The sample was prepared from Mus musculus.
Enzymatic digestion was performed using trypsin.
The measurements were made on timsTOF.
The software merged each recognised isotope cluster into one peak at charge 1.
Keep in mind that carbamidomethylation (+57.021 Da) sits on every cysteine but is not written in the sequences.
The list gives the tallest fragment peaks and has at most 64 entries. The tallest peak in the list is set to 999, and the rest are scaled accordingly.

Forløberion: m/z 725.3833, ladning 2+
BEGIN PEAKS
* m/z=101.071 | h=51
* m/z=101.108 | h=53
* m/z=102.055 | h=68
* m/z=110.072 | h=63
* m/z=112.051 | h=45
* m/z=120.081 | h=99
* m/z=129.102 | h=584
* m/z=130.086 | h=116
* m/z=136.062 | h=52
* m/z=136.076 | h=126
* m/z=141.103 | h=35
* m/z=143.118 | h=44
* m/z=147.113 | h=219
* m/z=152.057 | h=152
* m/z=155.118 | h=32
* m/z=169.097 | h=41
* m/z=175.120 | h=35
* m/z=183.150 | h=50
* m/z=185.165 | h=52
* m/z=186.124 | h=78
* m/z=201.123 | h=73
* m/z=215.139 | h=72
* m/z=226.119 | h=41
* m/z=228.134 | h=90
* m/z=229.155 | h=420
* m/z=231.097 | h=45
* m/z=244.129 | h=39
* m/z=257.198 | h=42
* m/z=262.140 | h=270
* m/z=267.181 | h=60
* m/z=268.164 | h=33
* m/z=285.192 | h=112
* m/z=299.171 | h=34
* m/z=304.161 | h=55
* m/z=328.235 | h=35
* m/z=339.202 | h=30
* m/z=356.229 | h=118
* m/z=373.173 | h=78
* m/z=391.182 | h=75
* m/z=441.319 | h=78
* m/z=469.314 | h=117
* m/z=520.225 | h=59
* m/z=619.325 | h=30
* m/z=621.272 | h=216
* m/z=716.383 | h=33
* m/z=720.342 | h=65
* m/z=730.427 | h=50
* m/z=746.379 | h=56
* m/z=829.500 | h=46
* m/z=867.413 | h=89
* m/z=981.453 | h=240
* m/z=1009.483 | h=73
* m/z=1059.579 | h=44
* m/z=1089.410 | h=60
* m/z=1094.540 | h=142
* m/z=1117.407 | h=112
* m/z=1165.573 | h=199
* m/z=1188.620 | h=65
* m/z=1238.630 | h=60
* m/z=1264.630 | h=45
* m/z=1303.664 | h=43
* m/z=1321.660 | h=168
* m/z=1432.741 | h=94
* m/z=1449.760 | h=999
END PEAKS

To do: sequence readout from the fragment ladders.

Precursor neutral mass is 1448.752 Da (m/z 725.3833, charge state 2+).

y ions in order from the C-terminus, measured from water plus a proton (19.018):
y1 147.113: +128.095 = K
y2 262.140: +115.027 = D
y3 391.182: +129.042 = E
y4 520.225: +129.043 = E
y5 621.272: +101.047 = T
y6 720.342: +99.070 = V
y7 867.413: +147.071 = F
y8 981.453: +114.040 = N
y9 1094.540: +113.087 = L/I
y10 1165.573: +71.033 = A
y11 1264.630: +99.057 = V
y12 1321.660: +57.030 = G
Intact peptide (MH+) less the final y ion: 128.10 = K

For the b series, read from the N-terminus and start from a proton (1.007):
b2 186.124: +185.117 = a gap (could be G + K, in either order)
b3 285.192: +99.068 = V
b4 356.229: +71.037 = A
b5 469.314: +113.085 = L/I
b7 730.427: +261.113 = a gap (could be F + N, in either order)
b8 829.500: +99.073 = V
b10 1059.579: +230.079 = a gap (could be E + T, in either order)
b11 1188.620: +129.041 = E
b12 1303.664: +115.044 = D
What remains between the final b ion and the whole peptide (MH+, less water)? 128.08 = K

The peptide comes out as KGVAINFVTEEDK, calculated mass 1448.751 Da. The mass differences alone cannot distinguish L from I.

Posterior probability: 99%
Annotated peaks: a1 (101.108), immonium E (102.055), immonium F (120.081), y1-H2O (129.102), y1-NH3 (130.086), y1 (147.113), b2-NH3 (169.097), b2 (186.124), int(VT) (201.123), int(IN) (228.134), int(TE) (231.097), y2-H2O (244.129), a3 (257.198), y2 (262.140), b3-H2O (267.181), b3-NH3 (268.164), b3 (285.192), int(AIN) (299.171), a4 (328.235), b4-NH3 (339.202), b4 (356.229), y3-H2O (373.173), y3 (391.182), a5 (441.319), b5 (469.314), y4 (520.225), y5 (621.272), precursor-H2O++ (716.383), y6 (720.342), b7 (730.427), b8 (829.500), y7 (867.413), y8 (981.453), b10 (1059.579), y9 (1094.540), y10 (1165.573), b11 (1188.620), y11 (1264.630), b12 (1303.664), y12 (1321.660), precursor (1449.760)